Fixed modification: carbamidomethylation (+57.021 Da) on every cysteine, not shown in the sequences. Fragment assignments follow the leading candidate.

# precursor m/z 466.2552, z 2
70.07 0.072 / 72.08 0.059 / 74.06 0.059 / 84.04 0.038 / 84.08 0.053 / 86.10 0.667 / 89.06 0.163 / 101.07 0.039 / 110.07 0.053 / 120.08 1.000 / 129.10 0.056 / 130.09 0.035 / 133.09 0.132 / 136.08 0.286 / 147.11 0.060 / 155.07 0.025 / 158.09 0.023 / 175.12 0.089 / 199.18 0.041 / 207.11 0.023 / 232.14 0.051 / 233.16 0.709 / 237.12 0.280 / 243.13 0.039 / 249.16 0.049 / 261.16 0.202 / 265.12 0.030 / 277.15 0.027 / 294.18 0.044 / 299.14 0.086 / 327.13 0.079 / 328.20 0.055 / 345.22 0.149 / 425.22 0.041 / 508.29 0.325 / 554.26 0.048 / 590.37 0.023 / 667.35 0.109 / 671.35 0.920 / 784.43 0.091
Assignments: 120.08 -> immonium F | 671.35 -> y5 | 233.16 -> a2 | 86.10 -> immonium L/I | 508.29 -> y4 | 136.08 -> immonium Y | 261.16 -> b2 | 345.22 -> y3 | 784.43 -> y6 | 175.12 -> y1 | 299.14 -> internal YY-CO | 327.13 -> internal YY | 328.20 -> y3-NH3 | 232.14 -> y2 | 249.16 -> internal LY-CO | 277.15 -> internal LY | 158.09 -> y1-NH3
Leading candidate: FLYYLGR - 99%
Molecular formula: C47H66N10O10
Calculated monoisotopic mass: 930.4963 Da
Precursor error: -0.5 ppm
Share of listed intensity explained: 76%
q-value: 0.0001
Protein match: PCI domain-containing protein (NEZAVI_LOCUS4335, A0A9P0EEZ2)
Location: 241-247
Protein's organism: Nezara viridula
Stretches of unproven order: none

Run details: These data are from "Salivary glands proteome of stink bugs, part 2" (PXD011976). The sample was sourced from Nezara viridula. The sample: material: salivary glands; sex and stage: mature female; extract: soluble protein extract, trypsin digest. The proteins had been digested by trypsin. Note that the instrument was Q Exactive Plus.